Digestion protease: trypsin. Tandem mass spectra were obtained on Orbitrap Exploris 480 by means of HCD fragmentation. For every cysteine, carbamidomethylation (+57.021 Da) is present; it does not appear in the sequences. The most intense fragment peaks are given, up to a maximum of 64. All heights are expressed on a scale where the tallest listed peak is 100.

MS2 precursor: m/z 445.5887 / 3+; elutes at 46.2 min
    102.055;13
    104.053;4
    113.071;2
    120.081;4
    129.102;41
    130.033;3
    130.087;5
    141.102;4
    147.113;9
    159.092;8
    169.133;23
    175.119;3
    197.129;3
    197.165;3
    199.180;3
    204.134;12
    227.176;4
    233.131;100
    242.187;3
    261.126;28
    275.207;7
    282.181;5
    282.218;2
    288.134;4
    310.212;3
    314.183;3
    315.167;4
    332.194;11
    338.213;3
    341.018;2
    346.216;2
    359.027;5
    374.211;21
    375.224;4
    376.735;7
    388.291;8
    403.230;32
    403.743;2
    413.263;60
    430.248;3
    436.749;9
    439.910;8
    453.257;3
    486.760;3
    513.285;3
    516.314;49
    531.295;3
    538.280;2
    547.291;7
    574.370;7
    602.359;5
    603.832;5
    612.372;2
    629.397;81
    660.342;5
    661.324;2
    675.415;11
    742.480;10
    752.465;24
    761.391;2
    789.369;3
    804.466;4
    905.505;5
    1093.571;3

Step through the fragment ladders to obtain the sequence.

From precursor m/z 445.5887 and charge 3+, the neutral mass comes to 1333.744 Da.

y series from the C-terminal end, starting value H2O + H+ (19.018):
y1 147.113: +128.095 = K
y2 275.207: +128.094 = K
y3 388.291: +113.084 = L/I
y4 574.370: +186.079 = W
y5 675.415: +101.045 = T
y6 804.466: +129.051 = E
y7 905.505: +101.039 = T
y9 1093.571: +188.066 = a gap consistent with G + M, or S + T
Mass difference, last y ion to MH+: 241.18 = a gap consistent with K + L/I

From the N-terminus, the b series, with one proton (1.007) as its origin:
b2 242.187: +241.180 = a gap consistent with K + L/I
b4 430.248: +188.061 = a gap consistent with G + M, or S + T
b5 531.295: +101.047 = T
b6 660.342: +129.047 = E
b7 761.391: +101.049 = T

Reading, N- to C-terminus: [gap 241.180][gap 188.061]TETWLKK (unresolved stretches are given as masses). L is written for L/I.

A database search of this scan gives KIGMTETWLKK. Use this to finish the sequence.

Gap 241.180 -> KI (241.179)
Gap 188.061 -> GM (188.062)
The peptide's calculated mass is 1333.743 Da.

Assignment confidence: secure, 99%
Labelled peaks: 129.102 y1-H2O; 102.055 Imm-E; 675.415 y5; 147.113 y1; 388.291 y3; 159.092 Imm-W; 439.910 precursor-NH3(3+); 547.291 y9(2+); 574.370 y4; 275.207 y2; 130.087 y1-NH3; 603.832 y10(2+); 905.505 y7; 660.342 b6; 282.181 b3-NH3; 141.102 b3-H2O(2+); 104.053 Imm-M; 804.466 y6; 338.213 y5(2+); 531.295 b5; 242.187 b2; 1093.571 y9; 513.285 b5-H2O; 430.248 b4; 453.257 y7(2+); 538.280 y9-H2O(2+); 761.391 b7